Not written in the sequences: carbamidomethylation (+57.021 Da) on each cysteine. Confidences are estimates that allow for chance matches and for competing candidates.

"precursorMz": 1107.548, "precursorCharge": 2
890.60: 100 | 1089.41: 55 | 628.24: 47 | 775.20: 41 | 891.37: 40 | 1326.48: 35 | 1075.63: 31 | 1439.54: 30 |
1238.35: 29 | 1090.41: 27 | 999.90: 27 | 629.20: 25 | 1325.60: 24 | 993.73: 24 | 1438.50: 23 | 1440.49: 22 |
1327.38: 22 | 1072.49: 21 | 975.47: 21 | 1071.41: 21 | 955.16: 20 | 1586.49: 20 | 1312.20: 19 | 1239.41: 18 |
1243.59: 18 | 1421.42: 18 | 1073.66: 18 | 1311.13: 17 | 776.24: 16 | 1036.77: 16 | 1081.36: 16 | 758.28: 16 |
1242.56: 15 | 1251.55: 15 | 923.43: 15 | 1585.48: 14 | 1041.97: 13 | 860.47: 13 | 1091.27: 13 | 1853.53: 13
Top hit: DLYGNIVLSGGTTMFNGIADR [fairly high, 90%]
Mods: none
Chemical formula: C96H152N26O32S
Calculated monoisotopic mass: 2213.0787 Da
Intensity explained: 46%
Identified fragments:
* 923.43 = y8+
* 1239.41 = y12+
* 1326.48 = y13+
* 1439.54 = y14+
* 775.20 = b7+
* 975.47 = b9+
* 1089.41 = b11+
* 628.24 = y6-NH3+
* 758.28 = b7-NH3+
* 1071.41 = b11-H2O+
* 1072.49 = b11-NH3+
* 629.20 = y6-NH3+ M+1
* 776.24 = b7+ M+1
* 1073.66 = b11-NH3+ M+1
* 1090.41 = b11+ M+1
* 1327.38 = y13+ M+1
* 1440.49 = y14+ M+1

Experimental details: Proteolytic enzyme: trypsin. Frag. method: CID. Fragment tolerance: 0.5 m/z.